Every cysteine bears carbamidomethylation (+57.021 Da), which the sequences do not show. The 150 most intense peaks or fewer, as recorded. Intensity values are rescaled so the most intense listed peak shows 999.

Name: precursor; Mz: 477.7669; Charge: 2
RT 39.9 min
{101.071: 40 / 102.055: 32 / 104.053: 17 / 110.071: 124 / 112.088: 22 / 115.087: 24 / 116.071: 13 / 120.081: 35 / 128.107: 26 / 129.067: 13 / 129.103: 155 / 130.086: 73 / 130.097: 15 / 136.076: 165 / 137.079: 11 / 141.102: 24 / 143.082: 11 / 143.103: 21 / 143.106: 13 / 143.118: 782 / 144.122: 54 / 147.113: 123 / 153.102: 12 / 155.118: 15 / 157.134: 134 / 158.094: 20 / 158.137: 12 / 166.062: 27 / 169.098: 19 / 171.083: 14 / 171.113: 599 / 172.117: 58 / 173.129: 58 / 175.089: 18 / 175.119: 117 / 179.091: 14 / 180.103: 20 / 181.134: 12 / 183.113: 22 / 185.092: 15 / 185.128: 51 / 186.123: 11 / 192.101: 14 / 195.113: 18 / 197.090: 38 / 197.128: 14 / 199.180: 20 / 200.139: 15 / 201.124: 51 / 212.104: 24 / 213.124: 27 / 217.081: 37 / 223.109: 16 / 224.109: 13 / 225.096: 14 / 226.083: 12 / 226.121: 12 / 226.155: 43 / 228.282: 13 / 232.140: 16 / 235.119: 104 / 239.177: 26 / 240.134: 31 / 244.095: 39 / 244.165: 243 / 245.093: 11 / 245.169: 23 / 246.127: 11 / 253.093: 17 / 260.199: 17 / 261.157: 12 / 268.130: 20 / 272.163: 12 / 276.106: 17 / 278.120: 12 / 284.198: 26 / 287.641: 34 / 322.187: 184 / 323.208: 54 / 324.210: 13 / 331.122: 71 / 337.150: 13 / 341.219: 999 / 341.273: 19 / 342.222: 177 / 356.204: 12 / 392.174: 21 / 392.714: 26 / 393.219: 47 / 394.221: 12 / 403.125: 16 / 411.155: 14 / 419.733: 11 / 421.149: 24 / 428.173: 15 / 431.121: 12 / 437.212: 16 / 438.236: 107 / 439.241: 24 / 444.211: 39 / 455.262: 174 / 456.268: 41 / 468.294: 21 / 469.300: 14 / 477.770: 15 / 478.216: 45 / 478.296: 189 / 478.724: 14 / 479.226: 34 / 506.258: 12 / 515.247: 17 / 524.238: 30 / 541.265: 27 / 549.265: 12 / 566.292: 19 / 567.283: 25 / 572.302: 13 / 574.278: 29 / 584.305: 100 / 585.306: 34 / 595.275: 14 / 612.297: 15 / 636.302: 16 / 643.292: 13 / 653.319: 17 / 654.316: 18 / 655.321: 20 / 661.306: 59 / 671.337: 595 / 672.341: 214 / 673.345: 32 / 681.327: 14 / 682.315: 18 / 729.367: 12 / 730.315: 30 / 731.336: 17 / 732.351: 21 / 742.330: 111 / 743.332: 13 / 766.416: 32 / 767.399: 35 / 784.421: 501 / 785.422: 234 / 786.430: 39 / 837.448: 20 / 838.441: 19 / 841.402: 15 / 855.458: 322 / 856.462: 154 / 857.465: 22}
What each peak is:
102.055: imm. E
129.103: y1-18
130.086: y1-17
143.118: a2
144.122: a2 M+1
147.113: y1
153.102: b2-18
157.134: internal AL-28
158.137: internal AL-28 M+1
171.113: b2
172.117: b2 M+1
173.129: internal LS-28
183.113: internal LS-18
185.128: internal AL
195.113: internal PP
201.124: internal LS
212.104: internal NP
217.081: internal SE
226.083: internal EN-18
226.155: y2-18
244.095: internal EN
244.165: y2
245.169: y2 M+1
272.163: internal ALS
284.198: b3
323.208: y3-18
324.210: y3-18 M+1
341.219: y3
342.222: y3 M+1
392.714: y7^2
438.236: y4-17
439.241: y4-17 M+1
444.211: internal LSEN
455.262: y4
456.268: y4 M+1
477.770: parent^2
566.292: y5-18
567.283: y5-17
584.305: y5
585.306: y5 M+1
654.316: y6-17
671.337: y6
672.341: y6 M+1
673.345: y6 M+2
766.416: y7-18
767.399: y7-17
784.421: y7
785.422: y7 M+1
786.430: y7 M+2
837.448: y8-18
855.458: y8
856.462: y8 M+1
857.465: y8 M+2
Proposed sequence: VALSENPPK
Confidence: near certain
Formula: C42H71N11O14
Monoisotopic mass: 953.5182 Da
Precursor mass error: +1.1 ppm
Bonds covered: 8 of 8
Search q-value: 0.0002
Protein match: Ubiquitin carboxyl-terminal hydrolase (A0A8R2AHL9)
Location: 782-790
Measured neutral mass: 953.519 Da
Order not shown by the fragments: none

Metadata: Origin (species): Bombyx mori. Sample conditions: material: whole animal; time: egg, freshly laid (white); stage: egg. The protease used was trypsin. Instrument and fragmentation method: Orbitrap Exploris 480, HCD.